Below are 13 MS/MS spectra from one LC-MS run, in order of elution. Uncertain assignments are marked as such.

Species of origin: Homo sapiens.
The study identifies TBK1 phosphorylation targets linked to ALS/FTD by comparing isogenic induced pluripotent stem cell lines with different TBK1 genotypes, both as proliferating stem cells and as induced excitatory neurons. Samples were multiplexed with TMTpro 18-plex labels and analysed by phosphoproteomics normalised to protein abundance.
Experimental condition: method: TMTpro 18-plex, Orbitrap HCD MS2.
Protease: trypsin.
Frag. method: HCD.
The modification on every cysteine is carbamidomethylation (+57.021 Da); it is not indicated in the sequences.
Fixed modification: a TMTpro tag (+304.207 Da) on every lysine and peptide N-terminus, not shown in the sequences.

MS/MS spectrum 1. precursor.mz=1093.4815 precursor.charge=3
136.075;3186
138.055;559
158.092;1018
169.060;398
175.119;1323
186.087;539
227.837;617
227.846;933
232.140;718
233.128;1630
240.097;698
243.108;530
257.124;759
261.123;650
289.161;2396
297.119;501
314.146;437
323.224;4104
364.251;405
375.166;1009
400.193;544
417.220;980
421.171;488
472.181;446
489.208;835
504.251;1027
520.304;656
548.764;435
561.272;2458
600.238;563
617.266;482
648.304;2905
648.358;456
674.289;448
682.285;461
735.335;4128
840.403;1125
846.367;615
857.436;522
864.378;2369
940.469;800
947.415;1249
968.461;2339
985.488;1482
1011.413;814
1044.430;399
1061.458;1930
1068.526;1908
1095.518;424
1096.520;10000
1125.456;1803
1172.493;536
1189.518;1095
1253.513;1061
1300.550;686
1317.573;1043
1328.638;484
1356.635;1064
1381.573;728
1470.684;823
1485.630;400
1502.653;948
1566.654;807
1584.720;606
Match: QSSYSQQ(-nh3)PYNNQGQQQNM(ox)ESSGSQGGR
Confidence in the match: 65%
Alternative assignments: QSSYSQ(-nh3)QPYNNQGQQQNM(ox)ESSGSQGGR (5%)
What each peak is (first sequence): y1+ = 175.12, y2+ = 232.14, y3+ = 289.16, y4+ = 417.22, y5+ = 504.25, y6+ = 561.27, y7+ = 648.30, y8+ = 735.34, y9+ = 864.38, y10+ = 1011.41, y11+ = 1125.46, y12+ = 1253.51, y13+ = 1381.57, y15+ = 1566.65, b2+ = 520.30, b5+ = 857.44, b6+ = 985.49, b7+ = 1096.52, b9+ = 1356.64, b10+ = 1470.68, b11+ = 1584.72, y1-NH3+ = 158.09, y4-NH3+ = 400.19, y9-H2O+ = 846.37, y10-CH4SO+ = 947.42, y11-CH4SO+ = 1061.46, y12-CH4SO+ = 1189.52, y13-CH4SO+ = 1317.57, y13-H2O++ = 682.29, y15-CH4SO+ = 1502.65, b5-NH3+ = 840.40, b6-NH3+ = 968.46, a7+ = 1068.53, a9+ = 1328.64, QG internal = 186.09, PY-CO internal = 233.13, QQ(-nh3) internal = 240.10, NQ internal = 243.11, QQ internal = 257.12, PY internal = 261.12, QGQ internal = 314.15, PYN internal = 375.17, PYNN internal = 489.21, PYNNQ internal = 617.27, PYNNQG internal = 674.29, immonium Y = 136.08

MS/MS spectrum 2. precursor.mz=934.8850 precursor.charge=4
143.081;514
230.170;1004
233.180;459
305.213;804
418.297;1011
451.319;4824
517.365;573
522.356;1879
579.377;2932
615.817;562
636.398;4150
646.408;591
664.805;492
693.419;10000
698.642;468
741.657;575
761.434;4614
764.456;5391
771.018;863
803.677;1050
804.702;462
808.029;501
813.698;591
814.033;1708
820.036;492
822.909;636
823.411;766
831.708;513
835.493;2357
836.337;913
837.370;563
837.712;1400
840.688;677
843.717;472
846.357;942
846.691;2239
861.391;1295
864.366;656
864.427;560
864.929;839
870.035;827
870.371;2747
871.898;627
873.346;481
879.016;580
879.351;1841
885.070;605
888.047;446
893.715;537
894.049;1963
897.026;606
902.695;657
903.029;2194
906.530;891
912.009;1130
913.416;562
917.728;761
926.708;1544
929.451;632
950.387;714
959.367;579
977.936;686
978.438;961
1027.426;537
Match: LVEDERS(ph)DREET(ph)ES(ph)S(ph)EGEEAAAGGGAK
Confidence in the match: 90%
PTMs: phosphorylation on S7, phosphorylation on T12, phosphorylation on S14 and phosphorylation on S15
Cleavages seen: 14 of 26
What each peak is: y1+ = 451.32, y2+ = 522.36, y3+ = 579.38, y4+ = 636.40, y5+ = 693.42, y6+ = 764.46, y7+ = 835.49, y8+ = 906.53, b1+ = 418.30, b2+ = 517.37, b3+ = 646.41, b4+ = 761.43, b8++ = 664.81, b11++ = 871.90, b8-H3PO4++ = 615.82, b11-H3PO4++ = 822.91, b12-H3PO4++ = 913.42, b13-H3PO4++ = 977.94, AA internal = 143.08, tag ion = 305.21, b11-H3PO4++ isotope = 823.41, b13-H3PO4++ isotope = 978.44

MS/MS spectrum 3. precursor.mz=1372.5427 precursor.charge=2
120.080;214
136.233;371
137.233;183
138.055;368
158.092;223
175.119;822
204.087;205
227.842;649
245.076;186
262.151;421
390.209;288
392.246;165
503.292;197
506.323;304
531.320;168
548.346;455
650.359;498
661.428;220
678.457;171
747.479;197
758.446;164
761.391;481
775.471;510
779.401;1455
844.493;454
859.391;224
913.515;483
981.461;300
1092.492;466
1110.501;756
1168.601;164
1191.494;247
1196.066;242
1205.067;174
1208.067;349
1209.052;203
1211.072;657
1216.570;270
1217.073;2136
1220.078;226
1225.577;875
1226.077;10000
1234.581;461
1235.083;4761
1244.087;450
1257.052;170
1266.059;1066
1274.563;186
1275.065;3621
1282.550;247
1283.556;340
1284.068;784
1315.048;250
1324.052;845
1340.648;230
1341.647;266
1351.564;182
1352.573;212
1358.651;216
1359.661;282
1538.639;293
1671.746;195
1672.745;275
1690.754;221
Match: SRINS(ph)S(ph)GES(ph)GDESDEFLQSR
Confidence in the match: 98%
PTMs: phosphorylation on S5, phosphorylation on S6 and phosphorylation on S9
Cleavages seen: 13 of 19
What each peak is: y1+ = 175.12, y2+ = 262.15, y3+ = 390.21, y4+ = 503.29, y5+ = 650.36, y6+ = 779.40, y8+ = 981.46, y9+ = 1110.50, y11+ = 1282.55, b1+ = 392.25, b2+ = 548.35, b3+ = 661.43, b4+ = 775.47, y1-NH3+ = 158.09, y6-H2O+ = 761.39, y9-H2O+ = 1092.49, y12-H3PO4+ = 1351.56, b2-NH3+ = 531.32, b4-NH3+ = 758.45, b5-H3PO4+ = 844.49, a4+ = 747.48, immonium F = 120.08, y11+ isotope = 1283.56, y12-H3PO4+ isotope = 1352.57

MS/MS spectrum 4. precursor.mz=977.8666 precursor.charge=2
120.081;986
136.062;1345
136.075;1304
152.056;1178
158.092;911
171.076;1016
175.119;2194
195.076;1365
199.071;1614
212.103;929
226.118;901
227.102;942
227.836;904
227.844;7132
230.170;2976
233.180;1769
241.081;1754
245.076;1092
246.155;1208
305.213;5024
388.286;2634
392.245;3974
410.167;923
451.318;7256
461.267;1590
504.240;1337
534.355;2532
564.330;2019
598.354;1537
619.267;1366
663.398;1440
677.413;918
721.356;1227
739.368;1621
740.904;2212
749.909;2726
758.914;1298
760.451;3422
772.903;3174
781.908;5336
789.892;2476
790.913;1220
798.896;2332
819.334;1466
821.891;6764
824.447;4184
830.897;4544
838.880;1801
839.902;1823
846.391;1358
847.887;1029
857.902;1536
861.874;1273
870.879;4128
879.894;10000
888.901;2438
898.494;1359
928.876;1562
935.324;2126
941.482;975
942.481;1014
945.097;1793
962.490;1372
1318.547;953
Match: SS(ph)S(ph)AS(ph)S(ph)PEM(ox)K
Confidence in the match: 65%
What each peak is: y1+ = 451.32, y2+ = 598.35, y4+ = 824.45, b1+ = 392.25, y2-CH4SO+ = 534.36, y3-CH4SO+ = 663.40, y4-CH4SO+ = 760.45, b2-H3PO4+ = 461.27, parent-H3PO4++ = 928.88, tag ion = 305.21

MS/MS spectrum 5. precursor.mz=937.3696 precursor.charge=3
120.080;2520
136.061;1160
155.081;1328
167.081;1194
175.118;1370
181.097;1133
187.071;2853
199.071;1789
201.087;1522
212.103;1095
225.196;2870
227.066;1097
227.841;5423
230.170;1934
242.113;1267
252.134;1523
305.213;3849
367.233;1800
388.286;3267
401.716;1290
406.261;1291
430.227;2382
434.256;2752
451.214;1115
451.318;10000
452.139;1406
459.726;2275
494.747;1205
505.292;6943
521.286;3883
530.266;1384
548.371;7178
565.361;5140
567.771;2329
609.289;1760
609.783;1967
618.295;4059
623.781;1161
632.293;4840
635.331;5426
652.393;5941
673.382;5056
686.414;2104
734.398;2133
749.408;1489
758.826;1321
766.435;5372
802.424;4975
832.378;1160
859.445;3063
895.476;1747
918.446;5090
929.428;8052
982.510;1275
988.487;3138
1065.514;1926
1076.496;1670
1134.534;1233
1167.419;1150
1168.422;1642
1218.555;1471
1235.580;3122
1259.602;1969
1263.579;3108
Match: TDNVS(ph)DFSES(ph)S(ph)DSENSNK
Confidence in the match: 35%
Alternative assignments: TDNVS(ph)DFS(ph)ES(ph)SDSENSNK (35%); TDNVS(ph)DFS(ph)ESS(ph)DSENSNK (30%)
What each peak is (first sequence): y1+ = 451.32, y2+ = 565.36, y3+ = 652.39, y4+ = 766.44, y5+ = 895.48, y6+ = 982.51, b1+ = 406.26, b2+ = 521.29, b3+ = 635.33, b4+ = 734.40, y4-NH3+ = 749.41, b6-H3PO4+ = 918.45, b7-H3PO4+ = 1065.51, immonium F = 120.08, tag ion = 305.21

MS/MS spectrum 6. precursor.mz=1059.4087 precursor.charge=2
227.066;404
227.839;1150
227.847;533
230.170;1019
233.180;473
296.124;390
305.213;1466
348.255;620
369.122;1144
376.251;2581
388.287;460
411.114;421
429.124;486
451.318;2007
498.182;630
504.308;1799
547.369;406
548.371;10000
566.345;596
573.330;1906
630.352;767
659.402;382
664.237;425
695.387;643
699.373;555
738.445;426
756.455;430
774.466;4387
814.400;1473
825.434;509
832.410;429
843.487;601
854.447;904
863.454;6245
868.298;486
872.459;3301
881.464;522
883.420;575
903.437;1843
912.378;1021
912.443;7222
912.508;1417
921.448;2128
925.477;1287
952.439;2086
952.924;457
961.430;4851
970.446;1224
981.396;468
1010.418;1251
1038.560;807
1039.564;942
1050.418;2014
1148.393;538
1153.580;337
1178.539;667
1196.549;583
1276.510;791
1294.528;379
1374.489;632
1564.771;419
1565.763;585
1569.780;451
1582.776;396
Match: AQS(ph)GS(ph)DS(ph)S(ph)PEPK
Confidence in the match: 98%
PTMs: phosphorylation on S3, phosphorylation on S5, phosphorylation on S7 and phosphorylation on S8
Cleavages seen: 5 of 11
What each peak is: y1+ = 451.32, y2+ = 548.37, y4+ = 774.47, b1+ = 376.25, b2+ = 504.31, y3-H2O+ = 659.40, y4-H2O+ = 756.46, y5-H3PO4+ = 843.49, b3-H3PO4+ = 573.33, b4-H3PO4+ = 630.35, b6-H3PO4+ = 912.38, a1+ = 348.26, parent-H3PO4++ = 1010.42, tag ion = 305.21

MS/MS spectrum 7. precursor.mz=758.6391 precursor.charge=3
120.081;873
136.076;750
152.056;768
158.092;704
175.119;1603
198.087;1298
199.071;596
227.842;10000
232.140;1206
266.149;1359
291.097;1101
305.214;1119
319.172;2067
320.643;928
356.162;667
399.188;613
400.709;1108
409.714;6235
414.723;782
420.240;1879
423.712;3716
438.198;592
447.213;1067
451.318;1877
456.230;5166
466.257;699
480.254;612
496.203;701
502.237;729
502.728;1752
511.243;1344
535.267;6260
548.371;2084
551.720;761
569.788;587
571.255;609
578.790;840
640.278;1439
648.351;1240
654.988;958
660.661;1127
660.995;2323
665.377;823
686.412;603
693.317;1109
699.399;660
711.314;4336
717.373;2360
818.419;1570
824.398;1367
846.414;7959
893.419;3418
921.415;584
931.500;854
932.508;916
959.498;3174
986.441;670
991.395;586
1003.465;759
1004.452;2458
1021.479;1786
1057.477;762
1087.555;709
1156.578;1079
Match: DDIS(ph)EIQS(ph)LAS(ph)DHSGR
Confidence in the match: 98%
PTMs: phosphorylation on S4, phosphorylation on S8 and phosphorylation on S11
Cleavages seen: 9 of 15
What each peak is: y1+ = 175.12, y2+ = 232.14, y3+ = 319.17, y4+ = 456.23, y5+ = 571.26, b1+ = 420.24, b2+ = 535.27, b3+ = 648.35, b6+ = 1057.48, y1-NH3+ = 158.09, y6-H3PO4+ = 640.28, y6-H3PO4++ = 320.64, y7-H3PO4+ = 711.31, y7-H3PO4++ = 356.16, y8-H3PO4+ = 824.40, y9-H3PO4+ = 991.40, y9-H3PO4++ = 496.20, b4-H3PO4+ = 717.37, b5-H3PO4+ = 846.41, b6-H3PO4+ = 959.50, b7-H3PO4+ = 1087.56, tag ion = 305.21

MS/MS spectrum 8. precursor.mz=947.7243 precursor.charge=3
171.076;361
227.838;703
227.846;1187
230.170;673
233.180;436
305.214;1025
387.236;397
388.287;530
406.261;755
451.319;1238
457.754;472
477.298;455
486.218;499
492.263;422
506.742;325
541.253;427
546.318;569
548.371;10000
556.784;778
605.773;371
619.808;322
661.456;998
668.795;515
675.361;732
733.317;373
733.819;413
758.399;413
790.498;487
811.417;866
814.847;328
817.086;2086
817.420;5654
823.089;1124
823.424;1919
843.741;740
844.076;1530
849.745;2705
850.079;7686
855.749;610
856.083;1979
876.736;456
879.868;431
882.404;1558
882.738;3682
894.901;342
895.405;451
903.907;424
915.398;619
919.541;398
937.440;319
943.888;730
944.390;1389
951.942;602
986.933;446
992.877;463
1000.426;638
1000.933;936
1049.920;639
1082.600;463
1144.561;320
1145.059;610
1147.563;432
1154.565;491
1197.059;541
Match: TAS(ph)ET(ph)RS(ph)EGS(ph)EYEEIPK
Confidence in the match: 80%
Alternative assignments: TAS(ph)ET(ph)RSEGS(ph)EY(ph)EEIPK (10%); TAS(ph)ET(ph)RS(ph)EGSEY(ph)EEIPK (5%)
What each peak is (first sequence): y1+ = 451.32, y2+ = 548.37, y3+ = 661.46, y4+ = 790.50, y5+ = 919.54, y6+ = 1082.60, b1+ = 406.26, b2+ = 477.30, y4-NH3++ = 387.24, b3-H3PO4+ = 546.32, b4-H3PO4+ = 675.36, b6-H3PO4++ = 506.74, tag ion = 305.21

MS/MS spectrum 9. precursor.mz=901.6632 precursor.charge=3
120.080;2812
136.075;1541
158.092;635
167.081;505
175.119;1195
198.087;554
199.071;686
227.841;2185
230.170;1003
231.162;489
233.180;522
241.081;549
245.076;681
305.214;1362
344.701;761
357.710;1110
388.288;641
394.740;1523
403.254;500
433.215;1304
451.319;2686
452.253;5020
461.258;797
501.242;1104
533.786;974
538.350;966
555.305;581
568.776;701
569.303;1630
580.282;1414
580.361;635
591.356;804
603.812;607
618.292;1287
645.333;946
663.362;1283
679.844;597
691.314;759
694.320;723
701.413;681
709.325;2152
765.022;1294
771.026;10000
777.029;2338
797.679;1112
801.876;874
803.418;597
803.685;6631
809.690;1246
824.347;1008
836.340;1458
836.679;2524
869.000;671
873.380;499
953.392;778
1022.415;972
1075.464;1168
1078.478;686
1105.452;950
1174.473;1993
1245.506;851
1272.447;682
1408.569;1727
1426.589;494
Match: RFPT(ph)DYAS(ph)T(ph)S(ph)EDEFGSNR
Confidence in the match: 98%
PTMs: phosphorylation on T4, phosphorylation on S8, phosphorylation on T9 and phosphorylation on S10
Cleavages seen: 9 of 17
What each peak is: y1+ = 175.12, y4+ = 433.22, y5+ = 580.28, y6+ = 709.33, y7+ = 824.35, y8+ = 953.39, b1++ = 231.16, b5++ = 501.24, b7++ = 618.29, y1-NH3+ = 158.09, y6-H2O+ = 691.31, y9-H3PO4+ = 1022.42, b2-NH3+ = 591.36, b4-H3PO4++ = 394.74, b5-H3PO4++ = 452.25, b6-H3PO4++ = 533.79, b7-H3PO4++ = 569.30, parent-H3PO4+++ = 869.00, immonium F = 120.08, immonium Y = 136.08, tag ion = 305.21

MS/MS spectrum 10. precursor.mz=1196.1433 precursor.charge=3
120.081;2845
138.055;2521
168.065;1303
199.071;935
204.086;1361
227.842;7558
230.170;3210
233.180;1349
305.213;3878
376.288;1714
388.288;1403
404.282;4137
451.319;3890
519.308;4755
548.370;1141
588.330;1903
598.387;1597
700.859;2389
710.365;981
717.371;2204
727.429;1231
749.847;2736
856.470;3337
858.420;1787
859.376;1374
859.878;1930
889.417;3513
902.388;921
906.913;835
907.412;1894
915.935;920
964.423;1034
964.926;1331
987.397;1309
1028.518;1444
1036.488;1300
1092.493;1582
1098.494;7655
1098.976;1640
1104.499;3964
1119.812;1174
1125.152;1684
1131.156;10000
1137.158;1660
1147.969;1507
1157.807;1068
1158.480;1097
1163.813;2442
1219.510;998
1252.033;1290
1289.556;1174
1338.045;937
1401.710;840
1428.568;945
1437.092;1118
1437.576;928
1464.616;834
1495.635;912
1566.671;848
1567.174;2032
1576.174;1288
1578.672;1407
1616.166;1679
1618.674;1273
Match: VDS(ph)EGDFS(ph)ENDDAAGDFRS(ph)GDEEFK
Confidence in the match: 98%
PTMs: phosphorylation on S3, phosphorylation on S8 and phosphorylation on S19
Cleavages seen: 11 of 24
What each peak is: y1+ = 451.32, y2+ = 598.39, y3+ = 727.43, y4+ = 856.47, y6+ = 1028.52, y9++ = 749.85, y13++ = 906.91, y14++ = 964.42, b1+ = 404.28, b2+ = 519.31, b6+ = 987.40, y9-H3PO4++ = 700.86, b3-H3PO4+ = 588.33, b4-H3PO4+ = 717.37, b6-H3PO4+ = 889.42, b7-H3PO4+ = 1036.49, a1+ = 376.29, immonium F = 120.08, tag ion = 305.21, y14++ isotope = 964.93

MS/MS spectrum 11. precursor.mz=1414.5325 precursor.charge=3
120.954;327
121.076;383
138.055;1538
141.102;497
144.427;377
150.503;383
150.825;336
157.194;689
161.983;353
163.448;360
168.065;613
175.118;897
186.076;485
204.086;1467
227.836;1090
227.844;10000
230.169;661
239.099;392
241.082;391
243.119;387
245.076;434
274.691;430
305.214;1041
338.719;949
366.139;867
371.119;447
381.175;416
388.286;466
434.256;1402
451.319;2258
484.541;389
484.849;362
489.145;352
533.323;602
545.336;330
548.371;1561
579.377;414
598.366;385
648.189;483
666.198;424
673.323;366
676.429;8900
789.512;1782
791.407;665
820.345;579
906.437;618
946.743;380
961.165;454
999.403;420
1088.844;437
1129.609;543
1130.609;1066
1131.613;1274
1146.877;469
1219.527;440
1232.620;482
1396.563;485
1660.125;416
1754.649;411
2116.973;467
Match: EVEEDS(ph)EDEEMS(ph)EDEEDDS(ph)S(ph)GEEVVIPQK
Confidence in the match: 85%
PTMs: phosphorylation on S6, phosphorylation on S12, phosphorylation on S19 and phosphorylation on S20
Cleavages seen: 8 of 28
What each peak is: y1+ = 451.32, y2+ = 579.38, y3+ = 676.43, y3++ = 338.72, y4+ = 789.51, b1+ = 434.26, b2+ = 533.32, b4+ = 791.41, b5+ = 906.44, b8-H3PO4+ = 1219.53, DEED internal = 489.15, tag ion = 305.21

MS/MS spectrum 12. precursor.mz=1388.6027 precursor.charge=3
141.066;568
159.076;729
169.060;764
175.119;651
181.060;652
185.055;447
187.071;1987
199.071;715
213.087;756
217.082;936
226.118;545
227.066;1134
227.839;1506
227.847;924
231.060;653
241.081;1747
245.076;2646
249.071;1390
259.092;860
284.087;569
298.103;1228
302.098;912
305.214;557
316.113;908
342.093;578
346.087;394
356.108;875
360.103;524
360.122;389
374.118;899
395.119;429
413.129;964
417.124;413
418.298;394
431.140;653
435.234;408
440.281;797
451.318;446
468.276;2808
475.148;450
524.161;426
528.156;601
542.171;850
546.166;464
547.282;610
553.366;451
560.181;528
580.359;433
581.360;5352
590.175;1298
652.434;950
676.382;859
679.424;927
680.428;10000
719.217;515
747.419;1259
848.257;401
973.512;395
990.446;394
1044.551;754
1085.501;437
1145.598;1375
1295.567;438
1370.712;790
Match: IEEAPEATPQPS(ph)QPGPSS(ph)PISLS(ph)AEEENAEGEVSR
Confidence in the match: 20%
Alternative assignments: IEEAPEATPQPS(ph)QPGPSS(ph)PIS(ph)LSAEEENAEGEVSR (15%); IEEAPEATPQPSQPGPS(ph)S(ph)PISLS(ph)AEEENAEGEVSR (15%); IEEAPEATPQPSQPGPS(ph)S(ph)PIS(ph)LSAEEENAEGEVSR (10%)
What each peak is (first sequence): y1+ = 175.12, y5+ = 547.28, y9+ = 990.45, b1+ = 418.30, b3+ = 676.38, b4+ = 747.42, b6+ = 973.51, b7+ = 1044.55, b8+ = 1145.60, b10+ = 1370.71, tag ion = 305.21

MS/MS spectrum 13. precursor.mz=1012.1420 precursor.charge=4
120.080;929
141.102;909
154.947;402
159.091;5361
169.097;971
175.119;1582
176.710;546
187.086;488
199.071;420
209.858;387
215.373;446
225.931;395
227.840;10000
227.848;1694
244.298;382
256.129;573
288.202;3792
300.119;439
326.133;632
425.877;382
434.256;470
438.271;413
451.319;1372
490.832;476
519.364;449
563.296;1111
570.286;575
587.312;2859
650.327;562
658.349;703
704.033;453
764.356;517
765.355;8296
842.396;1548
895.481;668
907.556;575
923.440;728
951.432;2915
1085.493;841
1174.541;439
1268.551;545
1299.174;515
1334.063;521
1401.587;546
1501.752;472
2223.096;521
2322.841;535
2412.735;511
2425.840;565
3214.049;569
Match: EESDWPAS(ph)GSSS(ph)PLRGESAADS(ph)DGWDS(ph)APSDLR
Confidence in the match: 10%
Alternative assignments: EESDWPASGSS(ph)S(ph)PLRGESAADS(ph)DGWDS(ph)APSDLR (5%); EESDWPASGSSS(ph)PLRGES(ph)AADS(ph)DGWDS(ph)APSDLR (5%); EESDWPASGS(ph)SS(ph)PLRGESAADS(ph)DGWDS(ph)APSDLR (5%)
What each peak is (first sequence): y1+ = 175.12, y2+ = 288.20, y5+ = 587.31, y6+ = 658.35, b1+ = 434.26, b2+ = 563.30, b3+ = 650.33, b4+ = 765.36, b5+ = 951.43, y5-NH3+ = 570.29, y8-H3PO4+ = 842.40, y10-H3PO4+ = 1085.49, a5+ = 923.44, PA-CO internal = 141.10, PA internal = 169.10, APS internal = 256.13, PSD internal = 300.12, immonium W = 159.09